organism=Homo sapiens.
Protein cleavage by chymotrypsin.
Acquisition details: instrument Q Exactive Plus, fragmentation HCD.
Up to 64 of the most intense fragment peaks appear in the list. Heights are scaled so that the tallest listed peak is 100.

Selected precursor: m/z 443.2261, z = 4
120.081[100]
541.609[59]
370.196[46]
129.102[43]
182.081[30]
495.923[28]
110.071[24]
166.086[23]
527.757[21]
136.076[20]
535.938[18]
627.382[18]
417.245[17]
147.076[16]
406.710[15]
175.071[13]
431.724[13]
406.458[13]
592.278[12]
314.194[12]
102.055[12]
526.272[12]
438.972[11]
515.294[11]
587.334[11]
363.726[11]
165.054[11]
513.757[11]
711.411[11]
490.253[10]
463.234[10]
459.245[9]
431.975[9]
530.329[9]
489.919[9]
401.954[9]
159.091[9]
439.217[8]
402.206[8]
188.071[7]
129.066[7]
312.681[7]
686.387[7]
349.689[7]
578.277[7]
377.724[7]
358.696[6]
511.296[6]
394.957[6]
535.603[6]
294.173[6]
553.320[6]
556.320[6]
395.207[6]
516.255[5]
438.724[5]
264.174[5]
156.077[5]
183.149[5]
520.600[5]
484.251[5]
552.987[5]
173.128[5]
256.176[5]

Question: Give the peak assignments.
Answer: 120.081 (b2-NH3 2+); 370.196 (b6 2+); 110.071 (imm. H); 166.086 (y1); 527.757 (b8 2+); 592.278 (b9 2+); 102.055 (imm. E); 438.972 (p-NH3 4+); 587.334 (y4); 490.253 (b11 3+ M+1); 463.234 (b7 2+); 459.245 (y3); 489.919 (b11 3+); 159.091 (imm. W); 312.681 (b5 2+); 349.689 (y5-H2O 2+); 358.696 (y5 2+); 535.603 (b12 3+); 294.173 (y4 2+); 516.255 (y7 2+); 438.724 (p-H2O 4+); 256.176 (b2)

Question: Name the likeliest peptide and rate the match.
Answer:
1. RVPRDDWEEKRHF | 99%

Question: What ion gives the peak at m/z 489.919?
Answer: m/z 489.919 is identified as b11 3+, representing the first 11 residues (RVPRDDWEEKR), charge 3+.

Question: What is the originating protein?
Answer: Matrin-3 (MATR3, P43243), residues 172 to 184.